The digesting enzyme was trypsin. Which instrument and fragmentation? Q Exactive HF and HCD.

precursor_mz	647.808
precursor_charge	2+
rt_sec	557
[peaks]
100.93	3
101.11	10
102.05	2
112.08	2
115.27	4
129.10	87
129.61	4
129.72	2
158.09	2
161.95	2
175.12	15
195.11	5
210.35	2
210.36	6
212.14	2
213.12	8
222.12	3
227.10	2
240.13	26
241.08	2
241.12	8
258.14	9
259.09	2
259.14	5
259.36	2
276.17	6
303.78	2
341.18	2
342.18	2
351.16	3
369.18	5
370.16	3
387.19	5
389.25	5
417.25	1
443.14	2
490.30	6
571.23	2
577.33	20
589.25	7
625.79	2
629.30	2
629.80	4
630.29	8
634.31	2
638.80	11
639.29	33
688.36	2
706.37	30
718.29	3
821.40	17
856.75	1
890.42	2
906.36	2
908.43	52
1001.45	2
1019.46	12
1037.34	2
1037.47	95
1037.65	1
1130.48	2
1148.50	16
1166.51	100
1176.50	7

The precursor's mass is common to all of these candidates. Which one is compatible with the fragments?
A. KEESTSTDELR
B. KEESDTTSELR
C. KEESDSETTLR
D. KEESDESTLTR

Result: D, KEESDESTLTR. The number of matched b and y ions is 8 for A, 10 for B, 12 for C and 15 for D.

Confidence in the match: high, 99%
Identified fragments:
  1166.51 y10
  1037.47 y9
  908.43 y8
  639.29 parent-NH3^2+
  706.37 y6
  240.13 b2-H2O
  577.33 y5
  821.40 y7
  1148.50 y10-H2O
  175.12 y1
  638.80 parent-H2O^2+
  101.11 a1
  258.14 b2
  241.12 b2-NH3
  589.25 b5
  276.17 y2
  490.30 y4
  387.19 b3
  259.14 y2-NH3
  389.25 y3
  369.18 b3-H2O
  370.16 b3-NH3
  718.29 b6
  688.36 y6-H2O
  890.42 y8-H2O
  158.09 y1-NH3
  906.36 b8
  571.23 b5-H2O
  259.09 EE internal
  102.05 imm E
  241.08 EE-H2O internal